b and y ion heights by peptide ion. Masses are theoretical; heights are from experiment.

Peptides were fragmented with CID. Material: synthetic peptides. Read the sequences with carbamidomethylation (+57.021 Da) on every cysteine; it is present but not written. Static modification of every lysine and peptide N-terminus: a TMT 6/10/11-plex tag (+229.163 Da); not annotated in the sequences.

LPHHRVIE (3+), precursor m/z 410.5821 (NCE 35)
mz[148.060]=90 <y1>
mz[258.661]=10 <y4²⁺>
mz[261.145]=60 <y2>
mz[289.187]=260 <b3²⁺>
mz[327.190]=1000 <y5²⁺>
mz[343.254]=290 <b1>
mz[357.716]=90 <b4²⁺>
mz[360.213]=60 <y3>
mz[395.720]=210 <y6²⁺>
mz[435.767]=240 <b5²⁺>
mz[440.307]=270 <b2>
mz[444.246]=50 <y7²⁺>
mz[485.301]=240 <b6²⁺>
mz[516.314]=230 <y4>
mz[541.843]=460 <b7²⁺>
mz[577.366]=510 <b3>
mz[653.373]=450 <y5>
mz[790.432]=10 <y6>

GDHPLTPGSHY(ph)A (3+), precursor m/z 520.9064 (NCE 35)
mz[270.142]=60 <b3²⁺>
mz[287.192]=20 <b1>
mz[318.669]=130 <b4²⁺>
mz[333.085]=40 <y2>
mz[356.129]=140 <y6²⁺>
mz[375.211]=380 <b5²⁺>
mz[402.219]=180 <b2>
mz[406.652]=60 <y7²⁺>
mz[425.735]=300 <b6²⁺>
mz[463.194]=30 <y8²⁺>
mz[470.144]=60 <y3>
mz[474.261]=30 <b7²⁺>
mz[502.772]=510 <b8²⁺>
mz[511.721]=830 <y9²⁺>
mz[539.278]=1000 <b3>
mz[546.288]=20 <b9²⁺>
mz[557.176]=30 <y4>
mz[580.250]=10 <y10²⁺>
mz[614.197]=100 <y5>
mz[614.817]=130 <b10²⁺>
mz[636.330]=10 <b4>
mz[711.250]=790 <y6>
mz[749.414]=20 <b5>
mz[812.297]=390 <y7>
mz[850.462]=40 <b6>
mz[925.382]=20 <y8>
mz[1022.434]=20 <y9>

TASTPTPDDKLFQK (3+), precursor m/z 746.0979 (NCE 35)
mz[331.218]=80 <b1>
mz[376.276]=180 <y1>
mz[402.255]=90 <b2>
mz[489.287]=120 <b3>
mz[504.334]=90 <y2>
mz[561.376]=790 <y5²⁺>
mz[590.335]=240 <b4>
mz[618.889]=1000 <y6²⁺>
mz[651.403]=160 <y3>
mz[676.403]=20 <y7²⁺>
mz[687.387]=20 <b5>
mz[724.929]=240 <y8²⁺>
mz[764.487]=90 <y4>
mz[775.453]=40 <y9²⁺>
mz[788.435]=120 <b6>
mz[793.445]=120 <b11²⁺>
mz[823.980]=560 <y10²⁺>
mz[866.980]=90 <b12²⁺>
mz[874.503]=140 <y11²⁺>
mz[918.019]=200 <y12²⁺>
mz[931.009]=170 <b13²⁺>
mz[953.538]=200 <y13²⁺>
mz[1000.515]=350 <b8>
mz[1115.542]=350 <b9>
mz[1121.745]=30 <y5>
mz[1236.772]=20 <y6>
mz[1448.851]=20 <y8>
mz[1472.800]=10 <b10>

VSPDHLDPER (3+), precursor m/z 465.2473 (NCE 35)
mz[175.119]=220 <y1>
mz[201.111]=70 <y3²⁺>
mz[304.162]=80 <y2>
mz[315.166]=20 <y5²⁺>
mz[329.239]=30 <b1>
mz[383.696]=660 <y6²⁺>
mz[401.214]=1000 <y3>
mz[416.271]=170 <b2>
mz[439.750]=370 <b6²⁺>
mz[441.209]=90 <y7²⁺>
mz[489.736]=50 <y8²⁺>
mz[497.264]=1000 <b7²⁺>
mz[513.323]=30 <b3>
mz[516.241]=360 <y4>
mz[533.252]=30 <y9²⁺>
mz[545.790]=40 <b8²⁺>
mz[610.311]=280 <b9²⁺>
mz[628.350]=130 <b4>
mz[629.325]=330 <y5>
mz[765.409]=70 <b5>
mz[766.384]=30 <y6>
mz[993.520]=10 <b7>

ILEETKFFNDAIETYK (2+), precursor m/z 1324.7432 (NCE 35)
mz[376.276]=10 <y1>
mz[456.338]=50 <b2>
mz[539.339]=130 <y2>
mz[585.381]=70 <b3>
mz[640.387]=180 <y3>
mz[714.424]=70 <b4>
mz[733.937]=20 <b8²⁺>
mz[769.429]=210 <y4>
mz[790.958]=20 <b9²⁺>
mz[815.471]=20 <b5>
mz[848.472]=240 <b10²⁺>
mz[882.513]=80 <y5>
mz[883.990]=60 <b11²⁺>
mz[917.511]=70 <y11²⁺>
mz[940.532]=120 <b12²⁺>
mz[953.551]=900 <y6>
mz[968.035]=110 <y12²⁺>
mz[1005.053]=80 <b13²⁺>
mz[1032.556]=160 <y13²⁺>
mz[1055.577]=60 <b14²⁺>
mz[1068.578]=140 <y7>
mz[1097.078]=30 <y14²⁺>
mz[1137.109]=90 <b15²⁺>
mz[1153.620]=200 <y15²⁺>
mz[1172.729]=430 <b6>
mz[1182.620]=200 <y8>
mz[1329.689]=70 <y9>
mz[1466.866]=170 <b8>
mz[1476.757]=280 <y10>
mz[1580.909]=180 <b9>
mz[1695.936]=1000 <b10>
mz[1766.973]=80 <b11>
mz[1834.015]=130 <y11>
mz[1880.057]=300 <b12>
mz[1935.063]=100 <y12>

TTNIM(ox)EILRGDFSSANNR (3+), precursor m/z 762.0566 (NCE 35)
mz[331.218]=53 <b1>
mz[432.266]=26 <b2>
mz[474.242]=53 <y4>
mz[546.308]=132 <b3>
mz[561.274]=79 <y5>
mz[562.266]=53 <y10²⁺>
mz[618.808]=53 <y11²⁺>
mz[648.306]=158 <y6>
mz[659.393]=290 <b4>
mz[675.350]=395 <y12²⁺>
mz[687.884]=53 <b10²⁺>
mz[739.871]=105 <y13²⁺>
mz[745.398]=184 <b11²⁺>
mz[795.374]=1000 <y7>
mz[806.428]=79 <b5>
mz[813.389]=53 <y14²⁺>
mz[818.932]=53 <b12²⁺>
mz[862.448]=105 <b13²⁺>
mz[869.931]=79 <y15²⁺>
mz[905.964]=79 <b14²⁺>
mz[910.401]=158 <y8>
mz[926.952]=53 <y16²⁺>
mz[935.471]=237 <b6>
mz[941.483]=158 <b15²⁺>
mz[967.423]=553 <y9>
mz[977.476]=79 <y17²⁺>
mz[998.504]=105 <b16²⁺>
mz[1048.555]=79 <b7>
mz[1055.526]=290 <b17²⁺>

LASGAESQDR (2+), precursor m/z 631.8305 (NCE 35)
mz[290.146]=39 <y2>
mz[317.643]=26 <y5²⁺>
mz[343.254]=442 <b1>
mz[381.672]=13 <y7²⁺>
mz[414.291]=325 <b2>
mz[418.204]=52 <y3>
mz[425.188]=13 <y8²⁺>
mz[460.707]=65 <y9²⁺>
mz[501.323]=195 <b3>
mz[505.237]=779 <y4>
mz[558.345]=857 <b4>
mz[705.316]=91 <y6>
mz[758.425]=1000 <b6>
mz[762.338]=247 <y7>
mz[845.457]=182 <b7>
mz[849.370]=480 <y8>
mz[920.407]=805 <y9>
mz[973.515]=156 <b8>
mz[1088.542]=870 <b9>